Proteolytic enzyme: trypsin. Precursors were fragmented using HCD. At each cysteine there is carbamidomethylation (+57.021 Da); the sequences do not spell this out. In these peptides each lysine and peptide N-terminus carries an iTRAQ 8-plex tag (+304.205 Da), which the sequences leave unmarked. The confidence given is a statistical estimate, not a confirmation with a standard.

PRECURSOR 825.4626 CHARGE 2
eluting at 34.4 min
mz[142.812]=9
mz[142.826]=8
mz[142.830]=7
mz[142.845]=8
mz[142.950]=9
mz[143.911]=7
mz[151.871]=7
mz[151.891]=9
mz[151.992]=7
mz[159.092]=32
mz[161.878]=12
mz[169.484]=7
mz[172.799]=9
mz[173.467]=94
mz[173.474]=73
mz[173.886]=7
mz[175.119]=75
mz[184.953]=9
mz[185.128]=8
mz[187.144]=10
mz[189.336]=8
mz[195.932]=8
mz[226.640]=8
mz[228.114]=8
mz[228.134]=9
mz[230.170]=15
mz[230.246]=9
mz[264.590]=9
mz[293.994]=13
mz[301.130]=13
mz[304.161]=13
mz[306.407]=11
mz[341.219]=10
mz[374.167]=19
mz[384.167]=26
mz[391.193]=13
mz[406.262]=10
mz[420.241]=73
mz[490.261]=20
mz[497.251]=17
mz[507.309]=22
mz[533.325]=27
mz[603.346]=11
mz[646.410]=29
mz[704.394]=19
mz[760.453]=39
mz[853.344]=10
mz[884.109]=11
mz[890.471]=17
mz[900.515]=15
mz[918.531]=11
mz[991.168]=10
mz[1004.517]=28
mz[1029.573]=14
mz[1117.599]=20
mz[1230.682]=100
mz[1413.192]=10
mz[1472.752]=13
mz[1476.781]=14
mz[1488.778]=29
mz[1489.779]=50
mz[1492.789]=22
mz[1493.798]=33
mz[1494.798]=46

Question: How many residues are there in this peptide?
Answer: Peptide length = 11 residues.

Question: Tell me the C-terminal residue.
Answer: Arginine (R)

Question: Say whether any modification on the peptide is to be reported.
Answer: Negative.

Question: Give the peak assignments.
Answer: 159.092 = imm(W), 175.119 = y1, 228.134 = int IN, 301.130 = int NW, 304.161 = y2, 341.219 = int IIN, 374.167 = y3-NH3, 391.193 = y3, 420.241 = b1, 490.261 = y4, 533.325 = b2, 603.346 = y5, 646.410 = b3, 704.394 = y6, 760.453 = b4, 890.471 = y7, 1004.517 = y8, 1029.573 = b6-H2O, 1117.599 = y9, 1230.682 = y10

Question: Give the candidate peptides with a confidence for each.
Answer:
* DIINWTIVSER: confident

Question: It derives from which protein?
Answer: DNA-binding protein REB1 (REB1, P21538), residues 689 to 699.